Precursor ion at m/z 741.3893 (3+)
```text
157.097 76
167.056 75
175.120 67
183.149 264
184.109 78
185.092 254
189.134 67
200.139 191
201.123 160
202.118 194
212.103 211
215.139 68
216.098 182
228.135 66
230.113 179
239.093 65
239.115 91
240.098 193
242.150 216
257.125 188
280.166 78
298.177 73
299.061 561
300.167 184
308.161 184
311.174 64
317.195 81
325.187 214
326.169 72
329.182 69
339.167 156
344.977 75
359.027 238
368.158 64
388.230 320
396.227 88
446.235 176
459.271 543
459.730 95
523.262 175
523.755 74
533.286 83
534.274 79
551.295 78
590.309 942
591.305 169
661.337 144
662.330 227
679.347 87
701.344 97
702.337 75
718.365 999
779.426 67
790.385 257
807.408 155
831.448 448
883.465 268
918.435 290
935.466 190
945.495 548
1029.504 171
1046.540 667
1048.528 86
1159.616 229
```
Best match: QTIAHQQQQLTNLQMAAQR(me)
Estimated confidence: good
Not ruled out: n/a
Modifications: methylation on R19
Precursor mass error: +3.4 ppm
Matched intensity: 71%
Backbone bonds with an ion: 15 of 18
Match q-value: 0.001
Protein match: Isoform 2 of Poly(U)-binding-splicing factor PUF60 (Puf60, Q3UEB3-2)
Position in protein: 91-109
Species: Mus musculus
Residues the ladder does not order: Q1-T2, I3-H5
Ion assignments: y1 = 189.134, internal NL-CO = 200.139, a2 = 202.118, b2-H2O = 212.103, internal TI = 215.139, internal TN = 216.098, internal NL = 228.135, b2 = 230.113, internal QL = 242.150, internal QQ = 257.125, y2-NH3 = 300.167, y2 = 317.195, b3-H2O = 325.187, b3-NH3 = 326.169, internal LTN = 329.182, y3 = 388.230, b4-H2O = 396.227, y4 = 459.271, b8-NH3++ = 459.730, b9-H2O++ = 523.262, b9-NH3++ = 523.755, b5-H2O = 533.286, b5-NH3 = 534.274, b5 = 551.295, y5 = 590.309, b6-H2O = 661.337, b6-NH3 = 662.330, b6 = 679.347, y6-NH3 = 701.344, y6 = 718.365, b7-NH3 = 790.385, b7 = 807.408, y7 = 831.448, b8-NH3 = 918.435, b8 = 935.466, y8 = 945.495, y9-NH3 = 1029.504, y9 = 1046.540, y10 = 1159.616

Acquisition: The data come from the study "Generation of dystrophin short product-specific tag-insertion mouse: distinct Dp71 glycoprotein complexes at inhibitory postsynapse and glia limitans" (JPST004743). Organism(s): Mus musculus. The study built a mouse with a hemagglutinin (HA) tag inserted specifically into the short dystrophin product Dp71, to follow native Dp71 expression in the brain. Anti-HA pull-downs were used to find Dp71 binding partners in synaptic and glial complexes. The one run deposited comes from the tag-insertion (transgenic) mouse. Proteins were proteolysed with trypsin. Recorded with HCD fragmentation (instrument: Q Exactive).